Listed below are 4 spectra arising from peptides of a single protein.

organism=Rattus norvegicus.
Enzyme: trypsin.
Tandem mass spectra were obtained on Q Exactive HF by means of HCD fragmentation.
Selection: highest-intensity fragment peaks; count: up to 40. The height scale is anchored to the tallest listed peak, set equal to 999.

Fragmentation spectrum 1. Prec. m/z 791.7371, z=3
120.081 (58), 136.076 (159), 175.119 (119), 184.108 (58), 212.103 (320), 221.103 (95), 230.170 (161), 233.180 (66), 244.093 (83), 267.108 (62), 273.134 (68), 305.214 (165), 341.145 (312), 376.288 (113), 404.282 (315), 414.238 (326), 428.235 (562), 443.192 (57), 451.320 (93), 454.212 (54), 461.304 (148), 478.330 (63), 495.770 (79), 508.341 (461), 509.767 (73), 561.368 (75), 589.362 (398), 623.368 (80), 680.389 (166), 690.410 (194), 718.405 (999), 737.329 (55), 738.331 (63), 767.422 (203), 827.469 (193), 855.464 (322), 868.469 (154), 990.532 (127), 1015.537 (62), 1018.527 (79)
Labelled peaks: immonium F = 120.08 | immonium Y = 136.08 | PN-CO internal = 184.11 | PN internal = 212.10 | NE internal = 244.09 | EH internal = 267.11 | intact tag = 305.21 | PNE internal = 341.15 | a1+ = 376.29 | b1+ = 404.28 | b5++ = 428.24 | y1+ = 451.32 | b2+ = 461.30 | y2+ = 508.34 | b6++ = 509.77 | a3+ = 561.37 | b3+ = 589.36 | y3+ = 623.37 | y4+ = 680.39 | a4+ = 690.41 | b4+ = 718.41 | y5+ = 767.42 | a5+ = 827.47 | b5+ = 855.46 | y6+ = 868.47 | a6+ = 990.53 | y7+ = 1015.54 | b6+ = 1018.53
Suggested sequence: (+304.21)-VGQEHYPNEFTSGDGK(+304.21)
Probability correct: 99%

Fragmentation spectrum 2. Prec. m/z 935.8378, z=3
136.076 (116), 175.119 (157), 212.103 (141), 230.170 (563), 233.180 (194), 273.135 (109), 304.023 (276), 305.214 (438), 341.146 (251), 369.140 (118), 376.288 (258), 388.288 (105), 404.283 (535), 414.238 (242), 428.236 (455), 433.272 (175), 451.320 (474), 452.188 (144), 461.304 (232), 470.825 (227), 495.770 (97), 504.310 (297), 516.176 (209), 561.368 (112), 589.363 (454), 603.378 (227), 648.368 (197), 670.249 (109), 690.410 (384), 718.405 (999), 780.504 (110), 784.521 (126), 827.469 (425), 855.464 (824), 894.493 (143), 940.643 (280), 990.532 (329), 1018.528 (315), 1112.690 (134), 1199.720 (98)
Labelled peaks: immonium Y = 136.08 | PN internal = 212.10 | intact tag = 305.21 | PNE internal = 341.15 | a1+ = 376.29 | b1+ = 404.28 | b5++ = 428.24 | y1+ = 451.32 | GQEH internal = 452.19 | b2+ = 461.30 | y3++ = 470.83 | a3+ = 561.37 | b3+ = 589.36 | a4+ = 690.41 | b4+ = 718.41 | a5+ = 827.47 | b5+ = 855.46 | y11++ = 894.49 | y3+ = 940.64 | a6+ = 990.53 | b6+ = 1018.53 | y5+ = 1112.69 | y6+ = 1199.72
Suggested sequence: (+304.21)-VGQEHYPNEFTSGDGK(+304.21)K(+304.21)
Probability correct: 99%

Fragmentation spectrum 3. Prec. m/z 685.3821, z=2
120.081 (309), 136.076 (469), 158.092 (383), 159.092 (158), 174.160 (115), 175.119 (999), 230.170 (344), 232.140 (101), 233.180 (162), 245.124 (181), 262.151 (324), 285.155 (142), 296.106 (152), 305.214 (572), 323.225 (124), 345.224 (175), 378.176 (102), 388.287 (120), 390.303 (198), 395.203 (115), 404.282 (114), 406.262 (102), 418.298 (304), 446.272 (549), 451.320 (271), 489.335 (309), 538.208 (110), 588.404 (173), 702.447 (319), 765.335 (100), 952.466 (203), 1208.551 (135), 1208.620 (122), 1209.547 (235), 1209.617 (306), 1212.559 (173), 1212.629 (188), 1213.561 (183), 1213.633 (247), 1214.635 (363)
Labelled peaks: immonium Y = 136.08 | y1-NH3+ = 158.09 | y1+ = 175.12 | y2+ = 232.14 | AVN internal = 285.16 | intact tag = 305.21 | y3-NH3+ = 378.18 | a1+ = 390.30 | y3+ = 395.20 | b1+ = 418.30 | b2+ = 489.34 | y4-NH3+ = 538.21 | b3+ = 588.40 | b4+ = 702.45 | y6-NH3+ = 765.34 | y8+ = 952.47
Suggested sequence: (+304.21)-IAVNIC(+57.02)YGR
Probability correct: 99%

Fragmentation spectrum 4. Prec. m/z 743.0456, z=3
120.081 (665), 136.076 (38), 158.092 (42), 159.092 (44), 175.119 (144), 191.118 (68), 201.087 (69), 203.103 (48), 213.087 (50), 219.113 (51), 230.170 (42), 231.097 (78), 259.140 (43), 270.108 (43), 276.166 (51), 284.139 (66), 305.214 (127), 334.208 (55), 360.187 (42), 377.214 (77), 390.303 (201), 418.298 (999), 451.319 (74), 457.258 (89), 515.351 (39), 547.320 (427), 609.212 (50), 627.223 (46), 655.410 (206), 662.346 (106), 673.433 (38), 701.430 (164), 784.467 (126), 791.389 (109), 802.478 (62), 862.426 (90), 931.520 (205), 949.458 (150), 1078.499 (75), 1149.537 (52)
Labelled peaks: immonium F = 120.08 | y1-NH3+ = 158.09 | immonium W = 159.09 | y1+ = 175.12 | FA-CO internal = 191.12 | AE internal = 201.09 | TT internal = 203.10 | TE-H2O internal = 213.09 | FA internal = 219.11 | TE internal = 231.10 | y2-NH3+ = 259.14 | y2+ = 276.17 | PW internal = 284.14 | intact tag = 305.21 | y3-NH3+ = 360.19 | y3+ = 377.21 | a1+ = 390.30 | b1+ = 418.30 | b2+ = 515.35 | y5+ = 547.32 | y6+ = 662.35 | a3+ = 673.43 | b3+ = 701.43 | b4-H2O+ = 784.47 | y7+ = 791.39 | b4+ = 802.48 | y8+ = 862.43 | b5+ = 931.52 | y9+ = 949.46 | y10+ = 1078.50 | y11+ = 1149.54
Suggested sequence: (+304.21)-LPWTEFAESAEDGLTTR
Probability correct: 99%

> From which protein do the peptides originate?
Beta-ureidopropionase (Upb1, Q03248).

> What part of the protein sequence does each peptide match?
LPWTEFAESAEDGLTTR (133-149), IAVNICYGR (228-236), VGQEHYPNEFTSGDGK (289-304), VGQEHYPNEFTSGDGKK (289-305).

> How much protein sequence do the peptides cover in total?
Coverage = 43/393 residues = 11%.